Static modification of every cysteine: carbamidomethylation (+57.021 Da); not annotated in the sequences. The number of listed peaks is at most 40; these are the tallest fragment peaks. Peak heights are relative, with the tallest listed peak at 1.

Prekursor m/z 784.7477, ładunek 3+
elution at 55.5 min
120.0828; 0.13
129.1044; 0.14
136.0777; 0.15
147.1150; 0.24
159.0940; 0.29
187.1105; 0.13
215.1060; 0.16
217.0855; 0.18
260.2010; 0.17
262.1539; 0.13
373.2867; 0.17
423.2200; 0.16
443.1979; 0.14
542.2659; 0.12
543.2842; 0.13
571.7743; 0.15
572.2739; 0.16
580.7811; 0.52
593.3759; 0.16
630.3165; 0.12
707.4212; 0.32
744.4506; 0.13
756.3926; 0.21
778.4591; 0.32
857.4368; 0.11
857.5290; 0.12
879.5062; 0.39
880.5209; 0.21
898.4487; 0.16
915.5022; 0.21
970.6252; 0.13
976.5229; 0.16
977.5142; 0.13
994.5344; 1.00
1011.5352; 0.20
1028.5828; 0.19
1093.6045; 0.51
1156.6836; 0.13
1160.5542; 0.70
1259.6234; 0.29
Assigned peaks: {"129.1044": "y1-H2O", "136.0777": "imm. Y", "147.1150": "y1", "159.0940": "imm. W", "187.1105": "int. DV-CO", "215.1060": "int. DV", "217.0855": "int. TD", "260.2010": "y2", "373.2867": "y3", "423.2200": "b3", "571.7743": "b10-H2O^2", "572.2739": "b10-H2O^2 13C", "580.7811": "b10^2", "593.3759": "y5", "630.3165": "b11^2", "707.4212": "y6", "756.3926": "b6", "778.4591": "y7", "857.4368": "b7", "879.5062": "y8", "976.5229": "y9-H2O", "977.5142": "y9-NH3", "994.5344": "y9", "1093.6045": "y10", "1160.5542": "b10", "1259.6234": "b11"}
Ranked matches: {"WVHYGLTSTDVVDTANGYLLK": 0.99}
Modifications: none; Formula: C108H162N26O33; Monoisotopic mass: 2351.1798 Da; Precursor mass error: +17.6 ppm; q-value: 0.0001; Residues whose order the peaks leave open: W1-H3, Y4-L6, S8-D10, G17-Y18

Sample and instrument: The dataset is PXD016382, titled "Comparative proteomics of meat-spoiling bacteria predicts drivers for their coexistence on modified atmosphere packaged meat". The sample: material: bacterial cells; medium: meat simulation medium; time: exponential growth phase. The peptides come from proteins digested with trypsin. Tandem mass spectra were obtained on Q Exactive HF-X by means of HCD fragmentation.